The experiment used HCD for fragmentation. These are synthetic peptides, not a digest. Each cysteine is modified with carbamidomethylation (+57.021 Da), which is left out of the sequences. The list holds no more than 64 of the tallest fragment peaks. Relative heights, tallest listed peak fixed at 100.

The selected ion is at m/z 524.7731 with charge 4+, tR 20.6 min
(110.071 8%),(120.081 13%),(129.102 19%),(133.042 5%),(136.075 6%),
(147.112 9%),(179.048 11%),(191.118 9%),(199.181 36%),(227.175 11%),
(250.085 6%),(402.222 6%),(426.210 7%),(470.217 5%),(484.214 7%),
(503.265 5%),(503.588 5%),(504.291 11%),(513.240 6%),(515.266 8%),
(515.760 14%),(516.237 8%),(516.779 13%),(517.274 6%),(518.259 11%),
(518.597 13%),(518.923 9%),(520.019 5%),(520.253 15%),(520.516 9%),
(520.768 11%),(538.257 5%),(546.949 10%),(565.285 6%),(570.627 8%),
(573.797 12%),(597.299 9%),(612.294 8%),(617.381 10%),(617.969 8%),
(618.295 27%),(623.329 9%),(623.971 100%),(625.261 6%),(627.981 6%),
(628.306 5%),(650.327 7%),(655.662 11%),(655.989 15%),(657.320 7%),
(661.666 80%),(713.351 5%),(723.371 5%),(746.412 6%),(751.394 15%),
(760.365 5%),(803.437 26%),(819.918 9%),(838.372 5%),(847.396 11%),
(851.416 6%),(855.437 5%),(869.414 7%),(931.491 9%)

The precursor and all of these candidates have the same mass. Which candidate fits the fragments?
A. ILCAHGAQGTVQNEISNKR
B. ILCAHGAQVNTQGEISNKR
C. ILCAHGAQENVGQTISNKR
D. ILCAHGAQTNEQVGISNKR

Answer: B

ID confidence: near certain
Fragment ions: y(4) = 504.291, y(5) = 617.381, y(6) = 746.412, y(7) = 803.437, y(7)++ = 402.222, y(8) = 931.491, y(9)++ = 516.779, y(10)++ = 573.797, y(11)++ = 623.329, y(14)++ = 751.394, y(15)++ = 819.918, y(15)+++ = 546.949, y(16)++ = 855.437, y(16)+++ = 570.627, y(17)+++ = 623.971, y(18)+++ = 661.666, b(2) = 227.175, b(7) = 723.371, b(8) = 851.416, b(8)++ = 426.210, y(10)-NH3++ = 565.285, a(2) = 199.181, prec-NH3++++ = 520.516, imm H = 110.071, imm C(cam) = 133.042, prec-NH3++++ isotope = 520.768